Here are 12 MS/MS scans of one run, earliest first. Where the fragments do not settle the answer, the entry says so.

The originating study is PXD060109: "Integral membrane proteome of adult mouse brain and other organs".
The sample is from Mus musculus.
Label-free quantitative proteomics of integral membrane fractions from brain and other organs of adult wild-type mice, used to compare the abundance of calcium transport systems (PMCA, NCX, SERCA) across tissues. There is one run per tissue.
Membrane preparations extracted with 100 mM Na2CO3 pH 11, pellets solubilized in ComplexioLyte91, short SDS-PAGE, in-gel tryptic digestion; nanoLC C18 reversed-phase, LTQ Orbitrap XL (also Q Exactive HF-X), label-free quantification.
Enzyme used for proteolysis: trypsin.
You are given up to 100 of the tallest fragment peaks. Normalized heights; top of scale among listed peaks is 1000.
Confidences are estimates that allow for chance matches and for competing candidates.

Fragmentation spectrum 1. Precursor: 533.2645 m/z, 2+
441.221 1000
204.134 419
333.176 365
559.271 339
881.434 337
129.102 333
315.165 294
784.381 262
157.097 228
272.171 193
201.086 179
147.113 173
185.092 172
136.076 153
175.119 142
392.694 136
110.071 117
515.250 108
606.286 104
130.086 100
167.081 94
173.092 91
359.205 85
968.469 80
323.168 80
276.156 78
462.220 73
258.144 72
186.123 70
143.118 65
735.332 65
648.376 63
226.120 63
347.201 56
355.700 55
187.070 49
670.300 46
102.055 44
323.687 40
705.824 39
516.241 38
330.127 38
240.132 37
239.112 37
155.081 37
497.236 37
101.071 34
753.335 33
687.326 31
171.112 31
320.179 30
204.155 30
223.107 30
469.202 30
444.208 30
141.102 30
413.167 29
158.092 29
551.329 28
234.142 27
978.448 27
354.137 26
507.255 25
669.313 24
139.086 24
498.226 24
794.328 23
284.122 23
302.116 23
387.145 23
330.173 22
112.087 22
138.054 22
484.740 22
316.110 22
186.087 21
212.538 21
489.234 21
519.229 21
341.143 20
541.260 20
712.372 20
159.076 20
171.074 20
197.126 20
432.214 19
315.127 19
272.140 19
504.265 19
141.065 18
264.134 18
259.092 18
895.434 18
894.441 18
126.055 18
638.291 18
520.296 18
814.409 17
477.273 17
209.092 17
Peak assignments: 101.071 (Imm-Q) | 102.055 (Imm-E) | 129.102 (y(1)-H2O) | 130.086 (y(1)-NH3) | 147.113 (y(1)) | 155.081 (int(PG)) | 157.097 (a(2)) | 159.076 (int(GE-CO)) | 167.081 (b(2)-H2O) | 185.092 (b(2)) | 187.070 (int(GE)) | 226.120 (int(PQ)) | 258.144 (y(2)-H2O) | 259.092 (int(EE)) | 264.134 (b(3)-H2O) | 276.156 (y(2)) | 284.122 (int(PGE)) | 392.694 (y(7)++) | 413.167 (int(PGEE)) | 432.214 (y(8)-H2O++) | 441.221 (y(8)++) | 444.208 (y(4)-H2O) | 462.220 (y(4)) | 484.740 (y(9)++) | 507.255 (b(5)) | 541.260 (y(5)-H2O) | 559.271 (y(5)) | 606.286 (int(PPQPGE)) | 669.313 (y(6)-H2O) | 670.300 (y(6)-NH3) | 687.326 (y(6)) | 784.381 (y(7)) | 881.434 (y(8)) | 968.469 (y(9))
Sequence: PSPPQPGEEK
Reliability: secure, 99%
Next best: none close
Monoisotopic mass: 1064.5138 Da; Backbone bonds with an ion: 8 of 9; From protein: Carnitine O-palmitoyltransferase 1, muscle isoform (Cpt1b, Q924X2)

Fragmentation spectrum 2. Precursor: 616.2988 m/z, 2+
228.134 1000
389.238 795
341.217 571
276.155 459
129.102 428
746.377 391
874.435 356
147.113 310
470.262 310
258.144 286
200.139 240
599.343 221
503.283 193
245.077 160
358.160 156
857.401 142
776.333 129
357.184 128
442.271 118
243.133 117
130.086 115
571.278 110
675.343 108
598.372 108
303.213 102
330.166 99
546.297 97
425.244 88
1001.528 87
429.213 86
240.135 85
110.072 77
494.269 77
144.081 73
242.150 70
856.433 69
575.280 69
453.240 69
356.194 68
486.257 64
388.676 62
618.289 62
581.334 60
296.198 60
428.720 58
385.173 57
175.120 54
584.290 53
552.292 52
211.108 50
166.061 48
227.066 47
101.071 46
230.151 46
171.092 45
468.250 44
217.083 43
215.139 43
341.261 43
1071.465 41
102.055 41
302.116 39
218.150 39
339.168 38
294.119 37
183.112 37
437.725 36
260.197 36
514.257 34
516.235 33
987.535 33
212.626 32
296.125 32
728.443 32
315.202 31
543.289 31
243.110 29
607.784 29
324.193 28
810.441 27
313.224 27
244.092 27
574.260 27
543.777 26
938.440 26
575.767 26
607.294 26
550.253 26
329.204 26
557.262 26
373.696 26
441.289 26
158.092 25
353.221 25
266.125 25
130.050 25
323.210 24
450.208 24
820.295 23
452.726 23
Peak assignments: 101.071 (Imm-Q) | 102.055 (Imm-E) | 129.102 (y(1)-H2O) | 130.086 (y(1)-NH3) | 147.113 (y(1)) | 217.083 (a(2)) | 227.066 (b(2)-H2O) | 245.077 (b(2)) | 303.213 (y(2)) | 330.166 (a(3)) | 358.160 (b(3)) | 373.696 (y(6)++) | 428.720 (y(7)-H2O++) | 429.213 (y(7)-NH3++) | 437.725 (y(7)++) | 494.269 (y(8)++) | 546.297 (y(4)) | 557.262 (b(5)) | 607.294 (precursor-H2O++) | 607.784 (precursor-NH3++) | 675.343 (y(5)) | 746.377 (y(6)) | 856.433 (y(7)-H2O) | 857.401 (y(7)-NH3) | 874.435 (y(7)) | 987.535 (y(8))
Sequence: (+27.99)-SEIQAEQDRK
Reliability: favoured, 80%
Next best: S(+27.99)EIQAEQDRK (outside chance, 10%)
From protein: MICOS complex subunit Mic60 (Immt, Q8CAQ8)

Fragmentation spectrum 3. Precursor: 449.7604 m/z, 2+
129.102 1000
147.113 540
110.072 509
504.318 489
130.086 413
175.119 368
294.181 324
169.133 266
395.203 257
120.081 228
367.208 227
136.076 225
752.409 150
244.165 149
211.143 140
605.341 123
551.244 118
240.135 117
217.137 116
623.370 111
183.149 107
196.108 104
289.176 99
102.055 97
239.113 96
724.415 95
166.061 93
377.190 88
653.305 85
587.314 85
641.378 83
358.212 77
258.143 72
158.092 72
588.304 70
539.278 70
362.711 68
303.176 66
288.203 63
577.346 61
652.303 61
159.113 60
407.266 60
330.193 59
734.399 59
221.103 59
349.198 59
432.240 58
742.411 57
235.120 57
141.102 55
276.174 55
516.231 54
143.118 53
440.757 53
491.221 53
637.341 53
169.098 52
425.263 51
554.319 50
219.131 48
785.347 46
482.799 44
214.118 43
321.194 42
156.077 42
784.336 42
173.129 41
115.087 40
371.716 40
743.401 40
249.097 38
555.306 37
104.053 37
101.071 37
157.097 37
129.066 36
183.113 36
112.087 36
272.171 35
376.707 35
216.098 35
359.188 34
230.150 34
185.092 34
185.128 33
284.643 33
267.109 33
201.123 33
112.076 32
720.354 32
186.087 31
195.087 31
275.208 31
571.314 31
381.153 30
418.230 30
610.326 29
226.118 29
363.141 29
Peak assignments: no ion series assigned
Sequence: no reliable match

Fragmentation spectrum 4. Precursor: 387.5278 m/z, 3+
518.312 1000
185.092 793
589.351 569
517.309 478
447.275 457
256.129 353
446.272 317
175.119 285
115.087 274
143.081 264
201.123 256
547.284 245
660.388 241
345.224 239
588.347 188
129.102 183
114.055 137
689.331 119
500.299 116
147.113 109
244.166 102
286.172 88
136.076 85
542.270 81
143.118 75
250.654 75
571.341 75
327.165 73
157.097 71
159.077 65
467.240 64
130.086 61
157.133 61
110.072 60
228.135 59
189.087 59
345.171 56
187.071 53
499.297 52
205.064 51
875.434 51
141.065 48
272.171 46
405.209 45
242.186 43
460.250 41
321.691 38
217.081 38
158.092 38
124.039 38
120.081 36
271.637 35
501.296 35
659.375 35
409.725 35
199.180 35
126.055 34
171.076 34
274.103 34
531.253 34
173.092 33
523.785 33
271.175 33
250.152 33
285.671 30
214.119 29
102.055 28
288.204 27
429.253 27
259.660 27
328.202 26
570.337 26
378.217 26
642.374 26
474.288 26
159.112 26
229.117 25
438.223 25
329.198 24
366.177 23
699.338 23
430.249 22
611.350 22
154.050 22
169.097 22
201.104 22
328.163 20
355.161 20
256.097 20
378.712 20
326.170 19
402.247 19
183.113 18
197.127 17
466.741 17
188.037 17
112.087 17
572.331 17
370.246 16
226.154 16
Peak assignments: 102.055 (Imm-E) | 110.072 (Imm-H) | 112.087 (Imm-R-NH3) | 120.081 (Imm-F) | 129.102 (a(2)) | 157.097 (b(2)) | 158.092 (y(1)-NH3) | 175.119 (y(1)) | 271.637 (y(4)++) | 345.171 (y(5)++) | 355.161 (b(4)-H2O) | 405.209 (y(3)) | 438.223 (y(7)++) | 531.253 (y(9)++) | 542.270 (y(4)) | 689.331 (y(5)) | 875.434 (y(7))
Sequence: VGESVFHT(+27.99)TR
Reliability: outside chance, 20%
Next best: VGESVFHTT(+27.99)R (outside chance, 20%)

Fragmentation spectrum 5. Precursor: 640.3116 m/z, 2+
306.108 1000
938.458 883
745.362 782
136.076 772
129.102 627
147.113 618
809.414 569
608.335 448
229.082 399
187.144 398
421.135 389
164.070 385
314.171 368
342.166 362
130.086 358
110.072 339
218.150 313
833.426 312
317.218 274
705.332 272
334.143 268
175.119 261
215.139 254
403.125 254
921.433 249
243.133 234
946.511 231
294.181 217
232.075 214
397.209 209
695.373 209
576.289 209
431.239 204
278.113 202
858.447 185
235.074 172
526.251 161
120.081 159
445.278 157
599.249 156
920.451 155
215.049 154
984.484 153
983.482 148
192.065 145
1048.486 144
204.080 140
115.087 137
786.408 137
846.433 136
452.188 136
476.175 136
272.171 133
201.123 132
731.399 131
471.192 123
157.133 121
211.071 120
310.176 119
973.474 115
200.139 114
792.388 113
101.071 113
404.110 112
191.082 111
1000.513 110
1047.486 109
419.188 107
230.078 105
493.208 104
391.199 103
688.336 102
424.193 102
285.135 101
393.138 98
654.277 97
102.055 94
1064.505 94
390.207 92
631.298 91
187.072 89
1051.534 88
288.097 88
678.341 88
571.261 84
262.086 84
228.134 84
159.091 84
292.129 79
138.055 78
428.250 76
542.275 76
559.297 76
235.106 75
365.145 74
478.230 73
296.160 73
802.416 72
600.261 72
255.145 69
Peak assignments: 101.071 (Imm-Q) | 102.055 (Imm-E) | 129.102 (y(1)-H2O) | 130.086 (y(1)-NH3) | 136.076 (Imm-Y) | 147.113 (y(1)) | 200.139 (y(2)-H2O) | 201.123 (y(2)-NH3) | 211.071 (b(2)-H2O) | 218.150 (y(2)) | 229.082 (b(2)) | 296.160 (y(5)-NH3++) | 314.171 (a(3)) | 317.218 (y(3)) | 342.166 (b(3)) | 365.145 (int(NSY)) | 391.199 (int(YQV)) | 428.250 (y(4)-NH3) | 445.278 (y(4)) | 478.230 (int(SYQV)) | 608.335 (y(5)) | 654.277 (b(6)-H2O) | 678.341 (y(6)-NH3) | 695.373 (y(6)) | 792.388 (y(7)-NH3) | 809.414 (y(7)) | 920.451 (y(8)-H2O) | 921.433 (y(8)-NH3) | 938.458 (y(8)) | 1051.534 (y(9))
Sequence: (+27.99)-EAIENSYQVAK
Reliability: probable, 90%
Next best: none close
Monoisotopic mass: 1278.6092 Da; Backbone bonds with an ion: 9 of 10; From protein: Carnitine O-palmitoyltransferase 1, muscle isoform (Cpt1b, Q924X2)

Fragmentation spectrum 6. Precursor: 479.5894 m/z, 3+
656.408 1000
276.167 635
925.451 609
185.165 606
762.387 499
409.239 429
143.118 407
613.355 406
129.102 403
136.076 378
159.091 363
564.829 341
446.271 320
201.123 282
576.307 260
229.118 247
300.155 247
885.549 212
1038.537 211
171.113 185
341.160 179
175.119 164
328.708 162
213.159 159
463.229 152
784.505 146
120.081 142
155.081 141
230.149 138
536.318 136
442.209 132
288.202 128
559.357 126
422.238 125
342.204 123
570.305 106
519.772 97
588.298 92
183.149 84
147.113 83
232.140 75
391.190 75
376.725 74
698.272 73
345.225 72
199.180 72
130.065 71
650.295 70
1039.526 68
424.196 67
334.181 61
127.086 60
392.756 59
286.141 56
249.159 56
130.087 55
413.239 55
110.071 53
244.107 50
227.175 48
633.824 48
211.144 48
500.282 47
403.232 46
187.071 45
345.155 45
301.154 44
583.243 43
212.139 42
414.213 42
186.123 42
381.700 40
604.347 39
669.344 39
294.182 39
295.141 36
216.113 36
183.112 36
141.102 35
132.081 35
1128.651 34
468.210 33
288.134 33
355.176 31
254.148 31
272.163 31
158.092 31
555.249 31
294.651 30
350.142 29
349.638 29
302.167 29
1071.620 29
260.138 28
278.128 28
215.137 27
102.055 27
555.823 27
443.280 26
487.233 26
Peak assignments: 136.076 (Imm-Y) | 143.118 (a(2)) | 158.092 (y(1)-NH3) | 159.091 (Imm-W) | 171.113 (b(2)) | 175.119 (y(1)) | 276.167 (y(2)) | 286.141 (b(3)) | 300.155 (int(ADL)) | 342.204 (int(DLL)) | 381.700 (y(5)++) | 391.190 (y(3)) | 413.239 (int(ADLL)) | 463.229 (y(6)++) | 487.233 (int(WK(+57.02)D)) | 519.772 (y(7)++) | 576.307 (y(4)) | 633.824 (y(9)++) | 650.295 (int(YWK(+57.02)D)) | 669.344 (y(10)++) | 762.387 (y(5)) | 925.451 (y(6)) | 1038.537 (y(7))
Sequence: VADLLYWK(+57.02)DTR
Reliability: favoured, 75%
Next best: none close

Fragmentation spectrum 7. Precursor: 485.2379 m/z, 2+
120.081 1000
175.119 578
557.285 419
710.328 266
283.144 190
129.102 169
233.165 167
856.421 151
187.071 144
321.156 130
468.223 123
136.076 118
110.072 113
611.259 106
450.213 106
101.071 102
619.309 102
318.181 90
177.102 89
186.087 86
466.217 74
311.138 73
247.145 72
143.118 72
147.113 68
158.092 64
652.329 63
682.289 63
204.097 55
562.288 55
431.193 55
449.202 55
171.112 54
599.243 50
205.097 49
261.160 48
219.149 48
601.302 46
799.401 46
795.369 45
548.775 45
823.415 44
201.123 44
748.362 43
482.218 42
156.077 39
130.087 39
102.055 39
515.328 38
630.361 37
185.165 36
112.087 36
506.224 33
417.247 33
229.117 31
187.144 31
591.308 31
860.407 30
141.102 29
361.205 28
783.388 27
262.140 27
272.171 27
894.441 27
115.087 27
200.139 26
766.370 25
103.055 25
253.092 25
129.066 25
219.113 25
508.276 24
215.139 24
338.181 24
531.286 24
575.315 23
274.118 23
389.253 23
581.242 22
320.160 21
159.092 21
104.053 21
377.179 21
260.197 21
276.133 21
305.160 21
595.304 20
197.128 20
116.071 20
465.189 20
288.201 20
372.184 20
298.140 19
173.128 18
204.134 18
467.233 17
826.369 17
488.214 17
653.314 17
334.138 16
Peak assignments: 101.071 (Imm-Q) | 102.055 (Imm-E) | 120.081 (Imm-F) | 136.076 (Imm-Y) | 186.087 (y(2)-H2O) | 187.071 (y(2)-NH3) | 204.097 (y(2)) | 318.181 (int(LGF)) | 320.160 (b(2)) | 334.138 (y(3)-NH3) | 431.193 (b(3)-H2O) | 449.202 (b(3)) | 562.288 (b(4)) | 601.302 (b(5)-H2O) | 619.309 (b(5)) | 748.362 (b(6)-H2O) | 766.370 (b(6)) | 894.441 (b(7))
Sequence: (+27.99)-YKELGFQG
Reliability: favoured, 75%
Next best: none close

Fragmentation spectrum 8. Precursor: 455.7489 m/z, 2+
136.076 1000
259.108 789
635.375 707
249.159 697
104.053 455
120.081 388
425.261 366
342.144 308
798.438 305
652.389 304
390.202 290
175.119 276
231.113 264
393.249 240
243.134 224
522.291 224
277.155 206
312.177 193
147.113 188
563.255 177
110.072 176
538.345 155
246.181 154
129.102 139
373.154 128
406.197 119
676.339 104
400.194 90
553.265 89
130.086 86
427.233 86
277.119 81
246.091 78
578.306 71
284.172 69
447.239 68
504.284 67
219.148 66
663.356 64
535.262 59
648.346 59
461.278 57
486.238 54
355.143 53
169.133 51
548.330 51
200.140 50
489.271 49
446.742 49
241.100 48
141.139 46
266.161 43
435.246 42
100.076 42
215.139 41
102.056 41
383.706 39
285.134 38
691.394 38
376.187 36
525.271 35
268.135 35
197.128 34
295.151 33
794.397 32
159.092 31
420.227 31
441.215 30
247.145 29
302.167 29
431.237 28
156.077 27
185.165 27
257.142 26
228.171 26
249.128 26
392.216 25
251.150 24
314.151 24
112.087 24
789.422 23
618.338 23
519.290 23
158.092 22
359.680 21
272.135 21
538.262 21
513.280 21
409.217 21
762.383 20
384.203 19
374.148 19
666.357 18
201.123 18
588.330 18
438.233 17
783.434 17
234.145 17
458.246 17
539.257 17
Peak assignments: 100.076 (a(1)) | 104.053 (Imm-M) | 110.072 (Imm-H) | 112.087 (Imm-R-NH3) | 158.092 (y(1)-NH3) | 175.119 (y(1)) | 231.113 (a(2)) | 241.100 (b(2)-H2O) | 259.108 (b(2)) | 295.151 (y(2)-NH3) | 312.177 (y(2)) | 355.143 (b(3)-H2O) | 373.154 (b(3)) | 383.706 (y(6)-NH3++) | 392.216 (y(6)++) | 425.261 (y(3)) | 446.742 (precursor-H2O++) | 447.239 (precursor-NH3++) | 486.238 (b(4)) | 538.345 (y(4)) | 652.389 (y(5)) | 783.434 (y(6))
Sequence: (+27.99)-VMNILHR
Reliability: probable, 85%
Next best: none close
Monoisotopic mass: 909.4855 Da; Backbone bonds with an ion: 6 of 6; From protein: NADH-ubiquinone oxidoreductase 75 kDa subunit, mitochondrial (Ndufs1, Q91VD9)

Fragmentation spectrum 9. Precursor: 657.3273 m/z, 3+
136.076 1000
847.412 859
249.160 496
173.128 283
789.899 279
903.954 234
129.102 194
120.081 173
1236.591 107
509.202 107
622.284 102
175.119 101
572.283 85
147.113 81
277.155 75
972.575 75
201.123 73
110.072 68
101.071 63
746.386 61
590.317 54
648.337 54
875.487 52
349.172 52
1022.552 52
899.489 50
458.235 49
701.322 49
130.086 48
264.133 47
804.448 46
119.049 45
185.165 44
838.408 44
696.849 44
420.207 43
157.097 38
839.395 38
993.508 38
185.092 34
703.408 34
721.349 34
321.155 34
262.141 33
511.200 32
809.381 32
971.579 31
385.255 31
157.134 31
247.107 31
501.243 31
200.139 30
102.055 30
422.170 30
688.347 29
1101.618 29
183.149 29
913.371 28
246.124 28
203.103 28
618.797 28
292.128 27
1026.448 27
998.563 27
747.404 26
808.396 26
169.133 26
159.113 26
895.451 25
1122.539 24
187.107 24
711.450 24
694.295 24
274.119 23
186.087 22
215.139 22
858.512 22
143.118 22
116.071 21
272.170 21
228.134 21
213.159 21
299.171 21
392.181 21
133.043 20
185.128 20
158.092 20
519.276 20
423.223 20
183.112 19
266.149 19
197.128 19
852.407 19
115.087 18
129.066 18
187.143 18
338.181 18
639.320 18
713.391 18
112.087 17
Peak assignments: 102.055 (Imm-E) | 112.087 (Imm-R-NH3) | 136.076 (Imm-Y) | 158.092 (y(1)-NH3) | 159.113 (int(SV-CO)) | 175.119 (y(1)) | 187.107 (int(SV)) | 249.160 (a(2)) | 277.155 (b(2)) | 321.155 (y(2)-NH3) | 338.181 (y(2)) | 392.181 (b(3)) | 458.235 (int(DSVR)) | 501.243 (y(3)) | 572.283 (y(4)) | 618.797 (y(10)++) | 696.849 (y(11)++) | 701.322 (y(5)) | 746.386 (y(12)++) | 789.899 (y(13)++) | 838.408 (y(14)-H2O++) | 847.412 (y(14)++) | 895.451 (y(15)-NH3++) | 903.954 (y(15)++) | 913.371 (y(7)) | 1026.448 (y(8)) | 1236.591 (y(10))
Sequence: YLDSVRPLLD(-18.01)DEAYYR
Reliability: uncertain, 45%
Next best: YLDSVRPLLDD(-18.01)EAYYR (uncertain, 45%)
From protein: Carnitine O-palmitoyltransferase 1, muscle isoform (Cpt1b, Q924X2)

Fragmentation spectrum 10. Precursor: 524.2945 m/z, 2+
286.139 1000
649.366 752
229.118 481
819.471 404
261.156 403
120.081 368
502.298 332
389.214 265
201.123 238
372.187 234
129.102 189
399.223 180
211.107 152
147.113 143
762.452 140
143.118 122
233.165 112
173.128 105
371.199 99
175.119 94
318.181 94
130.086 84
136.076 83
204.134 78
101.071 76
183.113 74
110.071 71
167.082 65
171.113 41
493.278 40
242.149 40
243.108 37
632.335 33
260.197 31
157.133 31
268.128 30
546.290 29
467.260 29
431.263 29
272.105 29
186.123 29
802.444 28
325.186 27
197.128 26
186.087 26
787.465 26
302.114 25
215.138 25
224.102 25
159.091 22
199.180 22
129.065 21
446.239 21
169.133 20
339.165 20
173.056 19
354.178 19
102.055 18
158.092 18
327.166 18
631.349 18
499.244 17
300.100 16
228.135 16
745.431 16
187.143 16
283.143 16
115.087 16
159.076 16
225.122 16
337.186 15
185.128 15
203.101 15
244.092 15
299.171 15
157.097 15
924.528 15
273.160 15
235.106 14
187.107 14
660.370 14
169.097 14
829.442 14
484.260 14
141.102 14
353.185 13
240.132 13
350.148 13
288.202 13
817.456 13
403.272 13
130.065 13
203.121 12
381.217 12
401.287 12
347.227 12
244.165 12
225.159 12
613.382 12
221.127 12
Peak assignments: 101.071 (Imm-Q) | 102.055 (a(1)) | 120.081 (Imm-F) | 129.102 (y(1)-H2O) | 130.086 (y(1)-NH3) | 143.118 (int(GL-CO)) | 147.113 (y(1)) | 157.097 (int(VG)) | 158.092 (int(QG-CO)) | 171.113 (int(GL)) | 186.087 (int(QG)) | 186.123 (y(2)-H2O) | 187.107 (y(2)-NH3) | 201.123 (a(2)) | 204.134 (y(2)) | 211.107 (b(2)-H2O) | 229.118 (b(2)) | 242.149 (int(LQ)) | 243.108 (int(QGG)) | 261.156 (y(3)) | 268.128 (b(3)-H2O) | 286.139 (b(3)) | 299.171 (int(LQG)) | 318.181 (int(GLF)) | 325.186 (y(6)++) | 372.187 (y(4)-NH3) | 381.217 (b(4)-H2O) | 389.214 (y(4)) | 399.223 (b(4)) | 431.263 (int(GLFL)) | 446.239 (int(FLQG)) | 502.298 (y(5)) | 546.290 (b(5)) | 632.335 (y(6)-NH3) | 649.366 (y(6)) | 745.431 (y(7)-NH3) | 762.452 (y(7)) | 802.444 (y(8)-NH3) | 819.471 (y(8))
Sequence: (+27.99)-TVGLFLQGGK
Reliability: favoured, 75%
Next best: T(+27.99)VGLFLQGGK (outside chance, 10%)
From protein: Glycerol-3-phosphate dehydrogenase, mitochondrial (Gpd2, Q64521)

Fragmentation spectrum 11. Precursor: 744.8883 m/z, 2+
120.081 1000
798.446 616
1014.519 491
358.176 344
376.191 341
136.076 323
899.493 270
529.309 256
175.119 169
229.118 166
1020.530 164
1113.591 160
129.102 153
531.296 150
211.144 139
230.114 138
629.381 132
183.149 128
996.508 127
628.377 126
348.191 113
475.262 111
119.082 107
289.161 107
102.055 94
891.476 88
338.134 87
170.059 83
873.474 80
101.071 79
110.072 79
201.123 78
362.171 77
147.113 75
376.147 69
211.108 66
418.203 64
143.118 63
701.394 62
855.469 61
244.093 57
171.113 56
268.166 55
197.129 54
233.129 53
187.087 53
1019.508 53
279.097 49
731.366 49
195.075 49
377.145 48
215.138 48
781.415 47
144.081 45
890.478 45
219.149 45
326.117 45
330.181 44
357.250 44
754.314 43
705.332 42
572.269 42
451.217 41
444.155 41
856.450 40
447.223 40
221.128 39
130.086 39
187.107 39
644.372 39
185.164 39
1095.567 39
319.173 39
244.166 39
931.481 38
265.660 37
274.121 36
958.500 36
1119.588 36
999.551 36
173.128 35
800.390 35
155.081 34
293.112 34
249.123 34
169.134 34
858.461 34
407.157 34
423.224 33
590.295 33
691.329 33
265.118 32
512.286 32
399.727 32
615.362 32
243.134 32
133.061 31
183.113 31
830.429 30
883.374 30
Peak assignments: 102.055 (Imm-E) | 120.081 (Imm-F) | 143.118 (int(GI-CO)) | 155.081 (int(PG)) | 171.113 (int(GI)) | 175.119 (y(1)) | 201.123 (a(2)) | 211.108 (b(2)-H2O) | 215.138 (int(IE-CO)) | 221.128 (int(TF-CO)) | 229.118 (b(2)) | 243.134 (int(IE)) | 244.093 (int(EN)) | 249.123 (int(TF)) | 268.166 (int(PGI)) | 289.161 (y(2)) | 348.191 (a(3)) | 358.176 (b(3)-H2O) | 362.171 (int(FVD)) | 399.727 (y(7)++) | 418.203 (y(3)) | 572.269 (b(5)-H2O) | 644.372 (y(5)) | 691.329 (b(6)) | 701.394 (y(6)) | 781.415 (y(7)-NH3) | 798.446 (y(7)) | 899.493 (y(8)) | 996.508 (y(9)-H2O) | 1014.519 (y(9)) | 1113.591 (y(10))
Sequence: (+27.99)-VTFVDTPGIIENR
Reliability: favoured, 75%
Next best: VT(+27.99)FVDTPGIIENR (outside chance, 10%)
From protein: Sarcalumenin (Srl, Q7TQ48)

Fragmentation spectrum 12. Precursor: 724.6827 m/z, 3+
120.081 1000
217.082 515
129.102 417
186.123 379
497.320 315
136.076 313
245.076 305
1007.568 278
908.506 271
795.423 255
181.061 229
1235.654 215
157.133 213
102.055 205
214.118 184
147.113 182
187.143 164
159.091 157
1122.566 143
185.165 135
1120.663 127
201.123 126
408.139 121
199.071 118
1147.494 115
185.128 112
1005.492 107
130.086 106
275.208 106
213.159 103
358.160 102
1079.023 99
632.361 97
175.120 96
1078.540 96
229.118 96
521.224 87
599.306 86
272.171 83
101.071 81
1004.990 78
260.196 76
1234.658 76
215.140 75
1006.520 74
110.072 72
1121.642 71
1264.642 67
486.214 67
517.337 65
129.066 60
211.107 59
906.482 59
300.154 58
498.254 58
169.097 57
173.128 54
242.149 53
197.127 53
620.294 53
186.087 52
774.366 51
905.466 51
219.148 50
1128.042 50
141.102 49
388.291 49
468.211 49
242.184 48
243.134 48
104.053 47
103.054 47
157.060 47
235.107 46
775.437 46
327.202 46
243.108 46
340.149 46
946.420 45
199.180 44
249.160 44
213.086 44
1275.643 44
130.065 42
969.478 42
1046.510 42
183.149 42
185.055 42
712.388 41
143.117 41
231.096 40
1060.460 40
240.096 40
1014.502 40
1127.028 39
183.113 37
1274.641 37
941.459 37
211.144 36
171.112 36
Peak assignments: 101.071 (Imm-Q) | 102.055 (Imm-E) | 120.081 (Imm-F) | 129.102 (y(1)-H2O) | 130.086 (y(1)-NH3) | 136.076 (Imm-Y) | 147.113 (y(1)) | 201.123 (a(2)) | 211.107 (b(2)-H2O) | 229.118 (b(2)) | 340.149 (b(3)-H2O) | 358.160 (b(3)) | 468.211 (b(4)-H2O) | 486.214 (b(4)) | 498.254 (y(4)) | 599.306 (b(5)) | 712.388 (b(6)) | 774.366 (y(6)) | 946.420 (y(8)) | 1060.460 (y(9)) | 1147.494 (y(10))
Sequence: (+27.99)-VTEQLIEAISNGDFESYTK
Reliability: uncertain, 60%
Next best: VT(+27.99)EQLIEAISNGDFESYTK (outside chance, 10%)